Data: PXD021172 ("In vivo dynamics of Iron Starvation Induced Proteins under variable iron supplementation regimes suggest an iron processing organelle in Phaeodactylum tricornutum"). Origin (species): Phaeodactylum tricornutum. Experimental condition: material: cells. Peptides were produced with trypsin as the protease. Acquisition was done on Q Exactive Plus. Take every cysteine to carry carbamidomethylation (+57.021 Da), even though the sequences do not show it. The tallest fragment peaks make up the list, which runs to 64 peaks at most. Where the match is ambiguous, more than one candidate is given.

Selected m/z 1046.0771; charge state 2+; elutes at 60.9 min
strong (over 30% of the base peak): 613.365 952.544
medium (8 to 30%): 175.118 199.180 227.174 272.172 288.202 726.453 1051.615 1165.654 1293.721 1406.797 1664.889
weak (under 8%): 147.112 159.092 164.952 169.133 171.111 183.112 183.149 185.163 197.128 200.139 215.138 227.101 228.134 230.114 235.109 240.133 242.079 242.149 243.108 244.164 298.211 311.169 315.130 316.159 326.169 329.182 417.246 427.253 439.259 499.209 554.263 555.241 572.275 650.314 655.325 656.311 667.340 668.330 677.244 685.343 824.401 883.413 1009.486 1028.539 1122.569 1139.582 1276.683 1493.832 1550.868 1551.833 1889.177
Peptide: IIAENGSIQNVPEIPVEIR
Confidence: 0.99
Precursor mass error: +1.2 ppm; Share of listed intensity explained: 79%; Cleavages seen: 15 of 18; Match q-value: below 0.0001; Organism: Phaeodactylum tricornutum; Order not fixed by the main ion series: P12-E13, P15-V16
What each peak is:
| m/z | ion |
|---|---|
| 169.133 | internal-VP-CO |
| 175.118 | y1 |
| 197.128 | internal-VP |
| 199.180 | a2 |
| 227.101 | internal-PE |
| 227.174 | b2 |
| 242.149 | internal-IQ |
| 243.108 | internal-QN |
| 288.202 | y2 |
| 298.211 | b3 |
| 311.169 | internal-NVP |
| 315.130 | internal-AEN |
| 326.169 | internal-VPE |
| 329.182 | internal-SIQ |
| 417.246 | y3 |
| 427.253 | b4 |
| 613.365 | y5 |
| 667.340 | b7-H2O |
| 668.330 | b7-NH3 |
| 685.343 | b7 |
| 726.453 | y6 |
| 952.544 | y8 |
| 1051.615 | y9 |
| 1122.569 | b11-NH3 |
| 1165.654 | y10 |
| 1276.683 | y11-NH3 |
| 1293.721 | y11 |
| 1406.797 | y12 |
| 1493.832 | y13 |
| 1550.868 | y14 |
| 1664.889 | y15 |